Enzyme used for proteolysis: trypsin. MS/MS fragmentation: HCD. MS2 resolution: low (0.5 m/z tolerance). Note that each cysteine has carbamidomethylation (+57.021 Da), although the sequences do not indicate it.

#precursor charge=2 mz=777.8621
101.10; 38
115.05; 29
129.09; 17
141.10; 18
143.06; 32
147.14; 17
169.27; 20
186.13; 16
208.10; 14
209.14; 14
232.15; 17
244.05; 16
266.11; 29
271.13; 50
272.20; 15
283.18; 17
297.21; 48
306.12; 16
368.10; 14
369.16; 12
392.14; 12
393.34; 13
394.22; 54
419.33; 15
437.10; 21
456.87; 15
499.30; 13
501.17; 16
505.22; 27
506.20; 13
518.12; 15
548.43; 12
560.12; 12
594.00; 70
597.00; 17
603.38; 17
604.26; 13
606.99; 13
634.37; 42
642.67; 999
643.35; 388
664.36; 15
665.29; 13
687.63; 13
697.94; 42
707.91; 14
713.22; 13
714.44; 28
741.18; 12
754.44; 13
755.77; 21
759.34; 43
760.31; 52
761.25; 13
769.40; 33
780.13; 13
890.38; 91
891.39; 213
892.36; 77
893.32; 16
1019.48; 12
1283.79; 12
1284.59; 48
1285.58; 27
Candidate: AAQPPAQPCQ[+0.9840]LCGR
Probability: 0.95
Modifications: deamidation on Q10 | Molecular formula: C63H103N21O21S2 | Calculated monoisotopic mass: 1553.7079 Da | Error: +1.1 ppm | Matched intensity: 50% | Cleavages seen: 5 of 13 | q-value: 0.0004 | Order not fixed by the main ion series: P4-Q7, P8-C9, L11-R14
Peak identities: 505.22 y4; 634.37 y5; 891.39 y7; 1284.59 y11; 642.67 y11^2+; 143.06 b2; 271.13 b3; 115.05 a2; 892.36 y7 iso1; 1285.58 y11 iso1